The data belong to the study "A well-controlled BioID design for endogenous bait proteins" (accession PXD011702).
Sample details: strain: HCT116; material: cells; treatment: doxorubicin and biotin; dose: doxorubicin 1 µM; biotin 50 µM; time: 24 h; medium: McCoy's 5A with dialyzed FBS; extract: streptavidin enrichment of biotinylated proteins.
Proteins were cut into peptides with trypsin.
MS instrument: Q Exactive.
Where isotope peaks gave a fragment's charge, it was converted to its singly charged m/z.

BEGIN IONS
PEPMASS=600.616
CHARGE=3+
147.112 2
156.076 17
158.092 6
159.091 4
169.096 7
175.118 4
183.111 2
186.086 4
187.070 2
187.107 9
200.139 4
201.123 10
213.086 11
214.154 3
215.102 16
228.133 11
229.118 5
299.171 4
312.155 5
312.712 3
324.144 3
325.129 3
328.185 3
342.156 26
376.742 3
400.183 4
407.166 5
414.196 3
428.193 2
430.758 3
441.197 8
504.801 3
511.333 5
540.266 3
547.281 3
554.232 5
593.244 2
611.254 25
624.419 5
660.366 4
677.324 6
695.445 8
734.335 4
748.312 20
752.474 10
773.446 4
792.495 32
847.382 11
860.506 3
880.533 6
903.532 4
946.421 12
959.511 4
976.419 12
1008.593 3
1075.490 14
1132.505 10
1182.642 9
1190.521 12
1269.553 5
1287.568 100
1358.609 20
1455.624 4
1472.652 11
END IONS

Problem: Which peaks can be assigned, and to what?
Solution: 156.08 y1 +H; 342.16 y2 +W; 554.23 y4 +PD; 611.25 y5 +G; 748.31 y6 +H; 847.38 y7 +V; 976.42 y8 +E; 1075.49 y9 +V; 1190.52 y10 +D; 1287.57 y11 +P; 1358.61 y12 +A; 1472.65 y13 +N; 215.10 b2 +VD; 328.19 b3 +I; 324.14 y2-H2O; 593.24 y5-H2O; 1269.55 y11-H2O; 1455.62 y13-NH3; 187.11 a2; 158.09 internal NA-CO; 169.10 internal AP; 186.09 internal NA; 200.14 internal IN-CO; 201.12 internal DI-CO; 213.09 internal PD; 228.13 internal IN; 229.12 internal DI; 299.17 internal INA; 312.16 internal PDV; 407.17 internal HGPD; 414.20 internal DINA; 441.20 internal PDVE; 540.27 internal PDVEV; 677.32 internal PDVEVH; 159.09 imm. W

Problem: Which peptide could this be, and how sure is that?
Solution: VDINAPDVEVHGPDWH
Est. probability: 0.99